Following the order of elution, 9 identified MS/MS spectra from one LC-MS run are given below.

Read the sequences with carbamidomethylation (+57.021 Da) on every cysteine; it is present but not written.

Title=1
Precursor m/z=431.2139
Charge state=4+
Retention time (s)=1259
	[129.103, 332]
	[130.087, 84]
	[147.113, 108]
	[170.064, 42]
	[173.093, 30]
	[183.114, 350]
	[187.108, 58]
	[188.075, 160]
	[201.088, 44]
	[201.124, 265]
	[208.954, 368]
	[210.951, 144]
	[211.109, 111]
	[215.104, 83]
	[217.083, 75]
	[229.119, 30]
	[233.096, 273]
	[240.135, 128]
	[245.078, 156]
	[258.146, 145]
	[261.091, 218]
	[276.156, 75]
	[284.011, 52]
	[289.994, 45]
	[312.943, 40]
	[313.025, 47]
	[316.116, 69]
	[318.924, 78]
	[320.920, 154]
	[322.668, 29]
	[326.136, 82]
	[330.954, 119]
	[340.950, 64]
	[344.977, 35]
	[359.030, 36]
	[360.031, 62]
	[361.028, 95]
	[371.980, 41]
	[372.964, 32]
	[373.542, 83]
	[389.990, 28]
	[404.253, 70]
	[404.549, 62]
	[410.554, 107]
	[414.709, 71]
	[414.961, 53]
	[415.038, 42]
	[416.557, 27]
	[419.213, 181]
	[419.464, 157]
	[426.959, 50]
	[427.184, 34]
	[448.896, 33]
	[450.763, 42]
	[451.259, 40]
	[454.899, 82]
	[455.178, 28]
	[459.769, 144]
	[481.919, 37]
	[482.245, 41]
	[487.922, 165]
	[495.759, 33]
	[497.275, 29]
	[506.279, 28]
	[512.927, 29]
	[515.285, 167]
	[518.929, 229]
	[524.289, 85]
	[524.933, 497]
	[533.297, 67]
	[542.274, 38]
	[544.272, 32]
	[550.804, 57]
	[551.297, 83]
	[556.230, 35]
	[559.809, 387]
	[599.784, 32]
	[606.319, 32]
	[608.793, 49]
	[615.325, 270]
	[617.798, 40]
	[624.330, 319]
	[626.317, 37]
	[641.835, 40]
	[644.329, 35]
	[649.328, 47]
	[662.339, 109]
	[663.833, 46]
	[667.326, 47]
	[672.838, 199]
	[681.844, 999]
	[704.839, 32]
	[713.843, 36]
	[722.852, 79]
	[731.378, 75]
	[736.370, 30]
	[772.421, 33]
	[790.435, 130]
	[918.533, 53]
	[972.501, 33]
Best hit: MEVDEAEKKEEKEK (very strong, 99%)
Peaks accounted for: 147.113 y1, 276.156 y2, 404.253 y3, 533.297 y4, 662.339 y5, 790.435 y6, 918.533 y7, 459.769 y7^2, 524.289 y8^2, 559.809 y9^2, 373.542 y9^3, 624.330 y10^2, 416.557 y10^3, 681.844 y11^2, 454.899 y11^3, 731.378 y12^2, 487.922 y12^3, 261.091 b2, 129.103 y1-H2O, 130.087 y1-NH3, 258.146 y2-H2O, 515.285 y4-H2O, 644.329 y5-H2O, 322.668 y5-H2O^2, 772.421 y6-H2O, 450.763 y7-H2O^2, 451.259 y7-NH3^2, 550.804 y9-H2O^2, 551.297 y9-NH3^2, 615.325 y10-H2O^2, 672.838 y11-H2O^2, 233.096 a2, 426.959 parent-NH3^4, 173.093 int. EA-CO, 187.108 int. VD-CO, 201.088 int. EA, 201.124 int. EV-CO, 211.109 int. EV-H2O, 215.104 int. VD, 217.083 int. DE-CO, 229.119 int. EV, 245.078 int. DE, 316.116 int. DEA

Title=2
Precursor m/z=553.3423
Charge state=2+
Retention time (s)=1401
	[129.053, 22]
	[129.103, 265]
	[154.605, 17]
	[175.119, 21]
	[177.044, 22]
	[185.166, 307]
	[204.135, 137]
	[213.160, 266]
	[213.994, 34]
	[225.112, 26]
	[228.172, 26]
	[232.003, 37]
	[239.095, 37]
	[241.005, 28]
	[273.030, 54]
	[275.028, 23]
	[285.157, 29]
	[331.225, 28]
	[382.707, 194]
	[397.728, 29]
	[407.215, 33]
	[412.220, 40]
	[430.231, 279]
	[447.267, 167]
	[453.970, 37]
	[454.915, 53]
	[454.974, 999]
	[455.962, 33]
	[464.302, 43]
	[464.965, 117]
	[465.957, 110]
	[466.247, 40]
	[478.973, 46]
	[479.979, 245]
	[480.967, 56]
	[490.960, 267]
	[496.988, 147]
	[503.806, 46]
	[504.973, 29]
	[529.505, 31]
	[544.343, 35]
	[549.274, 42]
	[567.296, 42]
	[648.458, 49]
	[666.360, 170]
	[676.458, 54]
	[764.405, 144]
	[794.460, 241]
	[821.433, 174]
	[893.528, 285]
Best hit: VLVKVHPEGK (very strong, 99%)
Peaks accounted for: 204.135 y2, 430.231 y4, 567.296 y5, 666.360 y6, 794.460 y7, 397.728 y7^2, 893.528 y8, 447.267 y8^2, 503.806 y9^2, 213.160 b2, 676.458 b6, 129.103 y1-H2O, 412.220 y4-H2O, 549.274 y5-H2O, 185.166 a2, 648.458 a6, 544.343 parent-H2O^2, 464.302 int. VKVH

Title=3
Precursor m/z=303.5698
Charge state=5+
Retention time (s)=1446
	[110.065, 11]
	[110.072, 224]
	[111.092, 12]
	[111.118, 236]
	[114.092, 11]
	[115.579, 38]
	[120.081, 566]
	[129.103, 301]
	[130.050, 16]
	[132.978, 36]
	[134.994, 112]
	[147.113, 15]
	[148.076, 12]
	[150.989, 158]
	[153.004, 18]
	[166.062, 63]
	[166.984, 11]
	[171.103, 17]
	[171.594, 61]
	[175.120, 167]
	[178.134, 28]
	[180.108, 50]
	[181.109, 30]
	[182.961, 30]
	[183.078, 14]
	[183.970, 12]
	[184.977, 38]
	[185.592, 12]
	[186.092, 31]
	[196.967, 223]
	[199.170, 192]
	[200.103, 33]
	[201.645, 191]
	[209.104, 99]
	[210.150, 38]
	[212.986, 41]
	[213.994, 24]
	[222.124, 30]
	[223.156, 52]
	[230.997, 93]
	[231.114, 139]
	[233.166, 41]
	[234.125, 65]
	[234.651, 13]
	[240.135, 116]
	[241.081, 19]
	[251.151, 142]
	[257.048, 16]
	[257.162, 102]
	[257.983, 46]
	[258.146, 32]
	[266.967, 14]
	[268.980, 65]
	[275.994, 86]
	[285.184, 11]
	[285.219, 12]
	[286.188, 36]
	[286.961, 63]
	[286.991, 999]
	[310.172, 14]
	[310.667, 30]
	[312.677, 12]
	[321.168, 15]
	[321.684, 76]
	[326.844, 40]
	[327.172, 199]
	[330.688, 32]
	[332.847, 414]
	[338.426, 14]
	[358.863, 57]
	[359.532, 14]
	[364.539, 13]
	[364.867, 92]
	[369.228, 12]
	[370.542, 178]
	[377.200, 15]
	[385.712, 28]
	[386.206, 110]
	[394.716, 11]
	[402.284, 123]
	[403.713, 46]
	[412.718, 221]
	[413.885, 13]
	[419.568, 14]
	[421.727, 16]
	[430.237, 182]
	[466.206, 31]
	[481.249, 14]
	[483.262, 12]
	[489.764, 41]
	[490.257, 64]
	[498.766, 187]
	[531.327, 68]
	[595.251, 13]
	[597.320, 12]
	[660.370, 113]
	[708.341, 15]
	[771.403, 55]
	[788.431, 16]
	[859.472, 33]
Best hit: KEFLHAQEEVKR (very strong, 99%)
Peaks accounted for: 175.120 y1, 402.284 y3, 201.645 y3^2, 531.327 y4, 660.370 y5, 330.688 y5^2, 788.431 y6, 394.716 y6^2, 859.472 y7, 430.237 y7^2, 498.766 y8^2, 332.847 y8^3, 370.542 y9^3, 419.568 y10^3, 258.146 b2, 286.188 y2-NH3, 257.162 y4-H2O^2, 321.684 y5-H2O^2, 771.403 y6-NH3, 385.712 y6-H2O^2, 386.206 y6-NH3^2, 421.727 y7-NH3^2, 489.764 y8-H2O^2, 490.257 y8-NH3^2, 240.135 b2-H2O, 466.206 int. HAQE, 110.072 immonium H, 120.081 immonium F

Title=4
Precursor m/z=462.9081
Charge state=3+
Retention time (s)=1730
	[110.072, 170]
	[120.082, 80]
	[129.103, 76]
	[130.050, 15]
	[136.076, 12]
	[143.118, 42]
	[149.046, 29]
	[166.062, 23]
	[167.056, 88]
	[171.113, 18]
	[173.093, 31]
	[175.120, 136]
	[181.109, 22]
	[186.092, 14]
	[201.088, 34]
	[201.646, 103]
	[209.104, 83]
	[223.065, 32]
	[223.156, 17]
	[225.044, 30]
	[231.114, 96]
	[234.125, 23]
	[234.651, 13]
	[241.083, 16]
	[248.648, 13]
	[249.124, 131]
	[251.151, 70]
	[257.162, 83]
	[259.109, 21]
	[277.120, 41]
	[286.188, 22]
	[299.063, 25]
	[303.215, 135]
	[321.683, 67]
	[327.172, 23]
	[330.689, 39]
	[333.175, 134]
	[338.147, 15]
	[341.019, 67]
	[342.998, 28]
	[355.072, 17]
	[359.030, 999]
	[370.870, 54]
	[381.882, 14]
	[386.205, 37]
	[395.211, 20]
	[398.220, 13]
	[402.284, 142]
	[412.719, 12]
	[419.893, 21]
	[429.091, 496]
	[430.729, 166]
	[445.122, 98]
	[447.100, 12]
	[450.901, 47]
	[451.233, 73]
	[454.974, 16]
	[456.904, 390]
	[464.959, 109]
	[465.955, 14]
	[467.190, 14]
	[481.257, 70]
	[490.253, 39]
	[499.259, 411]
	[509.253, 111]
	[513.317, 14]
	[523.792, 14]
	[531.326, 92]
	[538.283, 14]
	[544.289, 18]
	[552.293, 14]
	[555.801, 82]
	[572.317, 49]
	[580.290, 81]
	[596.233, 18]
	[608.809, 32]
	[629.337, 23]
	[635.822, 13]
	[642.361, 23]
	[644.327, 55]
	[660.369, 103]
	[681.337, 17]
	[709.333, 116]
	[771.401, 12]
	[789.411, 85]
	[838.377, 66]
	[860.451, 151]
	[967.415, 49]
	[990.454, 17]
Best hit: EFLHAQ(deam)EEVKR (very strong, 99%)
Peaks accounted for: 175.120 y1, 303.215 y2, 402.284 y3, 201.646 y3^2, 531.326 y4, 660.369 y5, 330.689 y5^2, 789.411 y6, 395.211 y6^2, 860.451 y7, 430.729 y7^2, 499.259 y8^2, 333.175 y8^3, 555.801 y9^2, 370.870 y9^3, 629.337 y10^2, 419.893 y10^3, 277.120 b2, 286.188 y2-NH3, 513.317 y4-H2O, 257.162 y4-H2O^2, 642.361 y5-H2O, 321.683 y5-H2O^2, 771.401 y6-H2O, 386.205 y6-H2O^2, 490.253 y8-H2O^2, 259.109 b2-H2O, 509.253 b4-H2O, 580.290 b5-H2O, 709.333 b6-H2O, 838.377 b7-H2O, 967.415 b8-H2O, 249.124 a2, 456.904 parent-H2O^3, 173.093 int. AQ(deam)-CO, 181.109 int. HA-CO, 201.088 int. AQ(deam), 209.104 int. HA, 223.156 int. LH-CO, 251.151 int. LH, 338.147 int. HAQ(deam), 398.220 int. FLH, 451.233 int. LHAQ(deam), 467.190 int. HAQ(deam)E, 110.072 immonium H, 120.082 immonium F

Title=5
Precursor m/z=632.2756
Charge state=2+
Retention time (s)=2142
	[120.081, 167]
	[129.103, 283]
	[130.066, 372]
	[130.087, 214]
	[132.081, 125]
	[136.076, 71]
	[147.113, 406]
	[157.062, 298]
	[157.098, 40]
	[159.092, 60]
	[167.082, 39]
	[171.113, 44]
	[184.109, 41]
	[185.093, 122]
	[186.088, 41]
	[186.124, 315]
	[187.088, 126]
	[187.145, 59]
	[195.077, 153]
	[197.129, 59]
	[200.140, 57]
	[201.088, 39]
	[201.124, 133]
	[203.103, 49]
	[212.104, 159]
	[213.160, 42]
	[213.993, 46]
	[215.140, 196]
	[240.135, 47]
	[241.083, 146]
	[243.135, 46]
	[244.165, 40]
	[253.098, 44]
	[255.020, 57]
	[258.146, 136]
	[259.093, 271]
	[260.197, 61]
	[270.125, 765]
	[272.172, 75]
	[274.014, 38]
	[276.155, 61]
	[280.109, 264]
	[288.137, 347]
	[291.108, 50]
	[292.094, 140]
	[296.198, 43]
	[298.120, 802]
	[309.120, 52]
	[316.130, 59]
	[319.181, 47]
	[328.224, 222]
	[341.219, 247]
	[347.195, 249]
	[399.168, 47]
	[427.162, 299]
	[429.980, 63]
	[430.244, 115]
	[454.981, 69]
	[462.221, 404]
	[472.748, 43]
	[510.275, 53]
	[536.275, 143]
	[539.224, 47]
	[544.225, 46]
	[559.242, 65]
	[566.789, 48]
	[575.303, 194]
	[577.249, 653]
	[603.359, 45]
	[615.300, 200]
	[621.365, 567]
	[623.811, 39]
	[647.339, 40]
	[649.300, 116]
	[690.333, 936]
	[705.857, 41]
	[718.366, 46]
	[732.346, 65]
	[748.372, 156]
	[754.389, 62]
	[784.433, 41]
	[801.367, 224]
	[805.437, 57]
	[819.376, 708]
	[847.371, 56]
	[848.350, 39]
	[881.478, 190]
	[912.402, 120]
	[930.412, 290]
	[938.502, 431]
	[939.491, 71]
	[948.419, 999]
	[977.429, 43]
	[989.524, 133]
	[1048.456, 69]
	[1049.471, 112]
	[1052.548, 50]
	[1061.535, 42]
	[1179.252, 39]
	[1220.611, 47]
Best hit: EWQ(deam)ELDDAEK (very strong, 99%)
Peaks accounted for: 147.113 y1, 276.155 y2, 347.195 y3, 462.221 y4, 577.249 y5, 690.333 y6, 819.376 y7, 948.419 y8, 316.130 b2, 129.103 y1-H2O, 130.087 y1-NH3, 258.146 y2-H2O, 559.242 y5-H2O, 801.367 y7-H2O, 930.412 y8-H2O, 298.120 b2-H2O, 427.162 b3-H2O, 288.137 a2, 201.088 int. AE, 215.140 int. EL-CO, 241.083 int. Q(deam)E-H2O, 243.135 int. EL, 259.093 int. Q(deam)E, 159.092 immonium W

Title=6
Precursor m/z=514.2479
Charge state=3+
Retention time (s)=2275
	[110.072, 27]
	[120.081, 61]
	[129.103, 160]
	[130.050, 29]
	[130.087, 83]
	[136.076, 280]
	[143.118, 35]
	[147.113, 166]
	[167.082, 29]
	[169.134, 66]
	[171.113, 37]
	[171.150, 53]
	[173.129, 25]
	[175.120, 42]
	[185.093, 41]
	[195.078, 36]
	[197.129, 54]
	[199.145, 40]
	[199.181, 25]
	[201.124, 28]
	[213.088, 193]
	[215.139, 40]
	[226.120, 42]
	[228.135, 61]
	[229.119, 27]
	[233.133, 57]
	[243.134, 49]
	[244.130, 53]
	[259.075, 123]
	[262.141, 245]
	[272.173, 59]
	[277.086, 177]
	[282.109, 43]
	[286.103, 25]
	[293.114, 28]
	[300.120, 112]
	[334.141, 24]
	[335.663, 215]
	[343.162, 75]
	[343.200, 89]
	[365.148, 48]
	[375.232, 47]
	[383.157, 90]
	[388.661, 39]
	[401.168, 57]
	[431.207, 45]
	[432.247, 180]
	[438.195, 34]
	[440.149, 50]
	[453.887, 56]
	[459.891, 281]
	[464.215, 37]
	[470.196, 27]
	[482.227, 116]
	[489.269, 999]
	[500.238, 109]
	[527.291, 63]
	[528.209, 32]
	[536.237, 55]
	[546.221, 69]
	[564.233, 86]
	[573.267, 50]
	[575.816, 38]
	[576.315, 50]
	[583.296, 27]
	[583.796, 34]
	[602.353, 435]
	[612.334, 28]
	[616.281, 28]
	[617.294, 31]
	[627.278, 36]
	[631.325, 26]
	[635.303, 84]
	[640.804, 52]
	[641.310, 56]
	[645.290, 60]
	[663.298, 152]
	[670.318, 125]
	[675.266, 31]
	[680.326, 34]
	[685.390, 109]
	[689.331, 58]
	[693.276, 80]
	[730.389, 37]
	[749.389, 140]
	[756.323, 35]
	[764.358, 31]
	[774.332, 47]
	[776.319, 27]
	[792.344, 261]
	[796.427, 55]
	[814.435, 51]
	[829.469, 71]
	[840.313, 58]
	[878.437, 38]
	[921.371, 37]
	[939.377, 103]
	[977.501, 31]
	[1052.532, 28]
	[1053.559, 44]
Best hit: VPDSTYEM(ox)IGGLDK (very strong, 98%)
Peaks accounted for: 147.113 y1, 262.141 y2, 432.247 y4, 489.269 y5, 602.353 y6, 749.389 y7, 878.437 y8, 197.129 b2, 500.238 b5, 663.298 b6, 792.344 b7, 939.377 b8, 129.103 y1-H2O, 130.087 y1-NH3, 244.130 y2-H2O, 685.390 y7-CH4SO, 814.435 y8-CH4SO, 431.207 y8-NH3^2, 977.501 y9-CH4SO, 482.227 b5-H2O, 645.290 b6-H2O, 774.332 b7-H2O, 921.371 b8-H2O, 169.134 a2, 635.303 a6, 143.118 int. IG-CO, 171.113 int. IG, 185.093 int. PD-CO, 201.124 int. LD-CO, 213.088 int. PD, 228.135 int. IGG, 229.119 int. LD, 259.075 int. EM(ox)-H2O, 277.086 int. EM(ox), 282.109 int. PDS-H2O, 293.114 int. YE, 300.120 int. PDS, 343.162 int. GGLD, 401.168 int. PDST, 440.149 int. YEM(ox), 564.233 int. PDSTY, 693.276 int. PDSTYE, 136.076 immonium Y

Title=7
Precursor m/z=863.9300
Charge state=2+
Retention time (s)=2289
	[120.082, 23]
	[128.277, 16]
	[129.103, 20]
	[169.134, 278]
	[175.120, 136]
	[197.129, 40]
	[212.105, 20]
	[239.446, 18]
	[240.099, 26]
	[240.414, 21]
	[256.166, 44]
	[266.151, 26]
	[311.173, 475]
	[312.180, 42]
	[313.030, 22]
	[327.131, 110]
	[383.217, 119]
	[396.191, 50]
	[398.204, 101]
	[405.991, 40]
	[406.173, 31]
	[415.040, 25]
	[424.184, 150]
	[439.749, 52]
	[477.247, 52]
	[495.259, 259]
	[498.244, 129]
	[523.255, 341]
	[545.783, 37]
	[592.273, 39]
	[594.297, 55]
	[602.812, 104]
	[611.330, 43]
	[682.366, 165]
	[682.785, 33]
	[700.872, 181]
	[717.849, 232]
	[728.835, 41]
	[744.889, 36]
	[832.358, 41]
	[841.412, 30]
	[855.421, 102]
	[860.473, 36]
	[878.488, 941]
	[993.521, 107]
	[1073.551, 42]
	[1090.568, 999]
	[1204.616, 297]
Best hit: (pyro)-QQSPVNPDPVALDAHR (very strong, 99%)
Peaks accounted for: 175.120 y1, 312.180 y2, 383.217 y3, 498.244 y4, 611.330 y5, 682.366 y6, 878.488 y8, 439.749 y8^2, 993.521 y9, 1090.568 y10, 545.783 y10^2, 1204.616 y11, 602.812 y11^2, 700.872 y13^2, 240.099 b2, 327.131 b3, 424.184 b4, 523.255 b5, 594.297 y5-NH3, 860.473 y8-H2O, 1073.551 y10-NH3, 406.173 b4-H2O, 832.358 b8-NH3, 212.105 a2, 396.191 a4, 495.259 a5, 855.421 parent-NH3^2, 169.134 int. PV-CO, 197.129 int. PV, 311.173 int. PVN, 398.204 int. SPVN

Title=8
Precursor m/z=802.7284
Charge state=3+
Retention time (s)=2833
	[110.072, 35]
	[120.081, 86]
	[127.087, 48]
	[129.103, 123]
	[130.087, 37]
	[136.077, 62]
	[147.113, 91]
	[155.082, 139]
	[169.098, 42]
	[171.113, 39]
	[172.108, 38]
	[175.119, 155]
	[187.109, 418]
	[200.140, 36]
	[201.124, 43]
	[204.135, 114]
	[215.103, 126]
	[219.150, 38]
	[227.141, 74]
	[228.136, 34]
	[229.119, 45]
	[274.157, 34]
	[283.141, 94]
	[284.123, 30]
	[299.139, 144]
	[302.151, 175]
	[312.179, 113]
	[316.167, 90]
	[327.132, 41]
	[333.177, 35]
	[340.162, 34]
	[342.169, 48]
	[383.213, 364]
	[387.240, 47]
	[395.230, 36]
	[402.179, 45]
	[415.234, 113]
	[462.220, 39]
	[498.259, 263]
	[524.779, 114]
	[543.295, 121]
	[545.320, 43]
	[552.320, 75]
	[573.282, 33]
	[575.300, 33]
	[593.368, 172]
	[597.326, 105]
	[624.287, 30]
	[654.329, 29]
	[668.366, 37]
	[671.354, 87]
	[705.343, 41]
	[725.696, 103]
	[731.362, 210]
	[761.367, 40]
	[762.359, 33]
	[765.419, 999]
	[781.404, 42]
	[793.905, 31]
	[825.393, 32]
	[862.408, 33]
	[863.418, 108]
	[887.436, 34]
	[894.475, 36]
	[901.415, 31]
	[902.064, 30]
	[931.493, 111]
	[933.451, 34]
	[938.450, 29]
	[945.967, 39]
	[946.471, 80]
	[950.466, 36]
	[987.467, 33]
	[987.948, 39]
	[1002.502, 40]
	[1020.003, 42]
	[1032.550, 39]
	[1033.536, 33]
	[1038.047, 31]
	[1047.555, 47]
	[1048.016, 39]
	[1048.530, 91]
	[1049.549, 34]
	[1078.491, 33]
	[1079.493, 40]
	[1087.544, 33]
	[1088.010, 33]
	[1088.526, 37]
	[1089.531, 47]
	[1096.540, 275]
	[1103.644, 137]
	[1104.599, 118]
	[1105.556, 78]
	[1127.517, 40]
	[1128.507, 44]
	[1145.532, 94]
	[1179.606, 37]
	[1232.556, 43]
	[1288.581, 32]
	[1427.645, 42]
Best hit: DVPGFLQQSQNSGPGQ(deam)PAVWHR (very strong, 99%)
Peaks accounted for: 175.119 y1, 312.179 y2, 498.259 y3, 597.326 y4, 668.366 y5, 765.419 y6, 383.213 y6^2, 1048.530 y9, 1105.556 y10, 761.367 y14^2, 825.393 y15^2, 945.967 y17^2, 1048.016 y19^2, 1096.540 y20^2, 731.362 y20^3, 215.103 b2, 1088.526 y10-NH3, 1087.544 y20-H2O^2, 187.109 a2, 127.087 int. PG-CO, 155.082 int. PG, 169.098 int. PA, 171.113 int. AV, 284.123 int. PGQ(deam), 302.151 int. PGF, 415.234 int. PGFL, 543.295 int. PGFLQ, 671.354 int. PGFLQQ, 110.072 immonium H, 120.081 immonium F, 946.471 y17^2 isotope, 1089.531 y10-NH3 isotope

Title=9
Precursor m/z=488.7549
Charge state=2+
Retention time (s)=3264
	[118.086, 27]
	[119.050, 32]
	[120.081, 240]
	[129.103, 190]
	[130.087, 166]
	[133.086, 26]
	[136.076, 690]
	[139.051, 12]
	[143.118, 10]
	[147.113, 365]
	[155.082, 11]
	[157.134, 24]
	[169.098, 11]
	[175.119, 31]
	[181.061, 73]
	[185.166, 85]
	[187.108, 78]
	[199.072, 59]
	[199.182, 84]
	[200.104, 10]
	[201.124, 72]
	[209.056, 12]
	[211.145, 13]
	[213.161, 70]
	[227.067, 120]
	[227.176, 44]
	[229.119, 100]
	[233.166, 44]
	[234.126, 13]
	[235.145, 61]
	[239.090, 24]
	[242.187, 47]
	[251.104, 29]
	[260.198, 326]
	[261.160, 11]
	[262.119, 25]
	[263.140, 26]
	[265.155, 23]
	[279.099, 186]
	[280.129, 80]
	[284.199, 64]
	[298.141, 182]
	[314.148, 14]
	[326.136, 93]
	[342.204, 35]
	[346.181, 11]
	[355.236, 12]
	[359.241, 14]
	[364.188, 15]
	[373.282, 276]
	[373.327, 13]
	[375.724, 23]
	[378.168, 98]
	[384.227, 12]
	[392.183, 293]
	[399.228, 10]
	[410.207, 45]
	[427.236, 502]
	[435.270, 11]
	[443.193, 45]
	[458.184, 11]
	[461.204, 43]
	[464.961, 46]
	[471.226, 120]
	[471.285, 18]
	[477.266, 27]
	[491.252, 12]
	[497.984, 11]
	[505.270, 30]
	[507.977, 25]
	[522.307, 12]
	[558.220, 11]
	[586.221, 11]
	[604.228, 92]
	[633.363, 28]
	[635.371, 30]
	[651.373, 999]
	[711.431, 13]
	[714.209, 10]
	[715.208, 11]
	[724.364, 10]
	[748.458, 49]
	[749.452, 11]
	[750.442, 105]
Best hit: (pyro)-QDVYDLLK (very strong, 98%)
Peaks accounted for: 147.113 y1, 260.198 y2, 373.282 y3, 651.373 y5, 750.442 y6, 375.724 y6^2, 227.067 b2, 326.136 b3, 604.228 b5, 129.103 y1-H2O, 130.087 y1-NH3, 242.187 y2-H2O, 471.285 y4-NH3, 633.363 y5-H2O, 209.056 b2-H2O, 586.221 b5-H2O, 199.072 a2, 298.141 a3, 199.182 int. LL-CO, 201.124 int. DL-CO, 227.176 int. LL, 229.119 int. DL, 235.145 int. VY-CO, 251.104 int. YD-CO, 263.140 int. VY, 279.099 int. YD, 342.204 int. DLL, 378.168 int. DVY, 392.183 int. YDL, 491.252 int. VYDL, 505.270 int. YDLL, 136.076 immonium Y

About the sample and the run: Sample species: Homo sapiens. Enzyme used for proteolysis: trypsin. Frag. method: HCD.